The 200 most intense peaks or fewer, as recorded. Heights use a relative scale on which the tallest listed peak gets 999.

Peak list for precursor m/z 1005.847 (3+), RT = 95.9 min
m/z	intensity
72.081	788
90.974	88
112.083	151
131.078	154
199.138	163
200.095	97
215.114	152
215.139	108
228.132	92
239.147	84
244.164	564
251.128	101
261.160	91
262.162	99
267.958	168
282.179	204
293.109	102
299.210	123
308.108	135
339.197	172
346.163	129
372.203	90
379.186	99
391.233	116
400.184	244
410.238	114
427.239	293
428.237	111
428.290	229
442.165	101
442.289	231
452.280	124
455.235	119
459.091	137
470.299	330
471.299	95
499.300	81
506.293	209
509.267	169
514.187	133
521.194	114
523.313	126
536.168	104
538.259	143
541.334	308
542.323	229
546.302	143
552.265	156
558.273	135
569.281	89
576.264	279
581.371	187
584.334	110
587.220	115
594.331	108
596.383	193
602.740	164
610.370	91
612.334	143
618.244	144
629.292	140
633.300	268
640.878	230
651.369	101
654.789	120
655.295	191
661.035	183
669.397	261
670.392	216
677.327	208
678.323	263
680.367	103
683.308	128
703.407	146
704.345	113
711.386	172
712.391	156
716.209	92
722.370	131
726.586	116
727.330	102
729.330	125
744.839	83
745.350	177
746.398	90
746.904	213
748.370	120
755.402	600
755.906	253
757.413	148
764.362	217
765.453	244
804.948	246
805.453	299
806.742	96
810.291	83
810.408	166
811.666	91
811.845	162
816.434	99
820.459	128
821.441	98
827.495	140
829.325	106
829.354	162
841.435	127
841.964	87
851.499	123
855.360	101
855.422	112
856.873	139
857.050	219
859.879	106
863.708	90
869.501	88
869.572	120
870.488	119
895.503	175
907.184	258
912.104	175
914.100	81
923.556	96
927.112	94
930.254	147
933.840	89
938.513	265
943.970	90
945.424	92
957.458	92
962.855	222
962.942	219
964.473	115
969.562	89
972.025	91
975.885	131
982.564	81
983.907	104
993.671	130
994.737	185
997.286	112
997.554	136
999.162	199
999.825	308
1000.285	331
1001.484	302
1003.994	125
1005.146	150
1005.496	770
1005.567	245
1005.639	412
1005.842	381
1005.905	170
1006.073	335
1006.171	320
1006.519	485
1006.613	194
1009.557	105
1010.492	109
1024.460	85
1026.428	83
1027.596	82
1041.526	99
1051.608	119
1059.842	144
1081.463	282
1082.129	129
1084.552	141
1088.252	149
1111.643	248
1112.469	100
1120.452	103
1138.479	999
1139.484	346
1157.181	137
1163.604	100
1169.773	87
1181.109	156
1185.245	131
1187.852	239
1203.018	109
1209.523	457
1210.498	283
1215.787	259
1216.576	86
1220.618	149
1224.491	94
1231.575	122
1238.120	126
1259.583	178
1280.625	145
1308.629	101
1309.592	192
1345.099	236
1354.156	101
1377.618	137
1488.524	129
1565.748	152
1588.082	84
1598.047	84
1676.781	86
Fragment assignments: y2 = 244.164 | y6 = 677.327 | y7 = 764.362 | y9 = 1024.460 | y10 = 1081.463 | y11 = 1138.479 | y12 = 1209.523 | y13++ = 654.789 | y14++ = 704.345 | y24++ = 1238.120 | b5 = 470.299 | b6 = 541.334 | b7 = 669.397 | b9 = 869.501 | b10 = 997.554 | y15-NH3++ = 745.350 | y17-NH3++ = 859.879 | y20-NH3++ = 1001.484 | b5-H2O = 452.280 | b7-H2O = 651.369 | b9-H2O = 851.499 | internal GIND = 400.184 | imm. V = 72.081 | b5 isotope = 471.299 | y13++ isotope = 655.295 | y11 isotope = 1139.484
Candidate peptides:
#1 ATILAAQSIQLGINDVVVAGGMESMSNTPK, probable
Bond coverage: 14 of 29 | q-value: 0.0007 | Neutral mass: 3014.519 Da | Stretches of unproven order: A1-A5, S8-I9, L11-V16, M22-E23, M25-T28, P29-K30

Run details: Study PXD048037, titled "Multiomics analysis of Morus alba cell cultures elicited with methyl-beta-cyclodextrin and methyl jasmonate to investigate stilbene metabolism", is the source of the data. Sampled organism(s): Morus alba. Recorded for this sample: material: suspension culture cells; extract: total protein, phenol extraction, tryptic digest; time: 48 h. The peptides result from digestion with trypsin. For these measurements the instrument was 6550 iFunnel Q-TOF LC/MS and fragmentation was done by CID.